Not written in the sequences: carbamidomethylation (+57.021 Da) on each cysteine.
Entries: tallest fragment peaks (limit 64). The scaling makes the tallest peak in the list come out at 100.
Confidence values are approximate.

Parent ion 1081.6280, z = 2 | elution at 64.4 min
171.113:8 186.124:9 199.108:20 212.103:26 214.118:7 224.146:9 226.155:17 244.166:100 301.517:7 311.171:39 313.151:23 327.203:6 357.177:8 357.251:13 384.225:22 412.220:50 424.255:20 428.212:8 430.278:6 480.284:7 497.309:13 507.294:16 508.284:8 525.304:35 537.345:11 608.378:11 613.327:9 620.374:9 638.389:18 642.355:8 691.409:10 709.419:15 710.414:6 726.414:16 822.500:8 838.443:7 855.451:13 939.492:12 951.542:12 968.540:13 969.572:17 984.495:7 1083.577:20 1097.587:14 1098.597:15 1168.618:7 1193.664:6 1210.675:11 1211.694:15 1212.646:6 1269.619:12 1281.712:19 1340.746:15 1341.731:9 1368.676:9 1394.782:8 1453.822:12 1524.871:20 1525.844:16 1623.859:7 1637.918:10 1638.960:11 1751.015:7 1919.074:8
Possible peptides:
1. TPNVLIALELEGKNELAIPK, high, 99%
PTMs: none
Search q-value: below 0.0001
Observed mass: 2161.241 Da
Residues whose order the peaks leave open: T1-P2, G12-A17, P19-K20
Assignments:
171.113 a2
186.124 GK internal
199.108 b2
212.103 PN internal
214.118 NV internal
226.155 y2-H2O
244.166 y2
311.171 PNV internal
313.151 b3
327.203 NVL internal
357.177 NEL internal
357.251 y3
384.225 a4
412.220 b4
424.255 PNVL internal
428.212 NELA internal
497.309 a5
507.294 b5-H2O
508.284 b5-NH3
525.304 b5
608.378 PNVLIA internal
620.374 b6-H2O
638.389 b6
691.409 b7-H2O
709.419 b7
822.500 b8
951.542 b9
969.572 y9
1098.597 y10
1193.664 b11
1211.694 y11
1340.746 y12
1453.822 y13
1524.871 y14
1637.918 y15
1751.015 y16
1919.074 b18

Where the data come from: Derived from Streptomyces peucetius subsp. caesius. The digesting enzyme was trypsin. The instrument in this experiment was Q Exactive HF; ions were fragmented by HCD.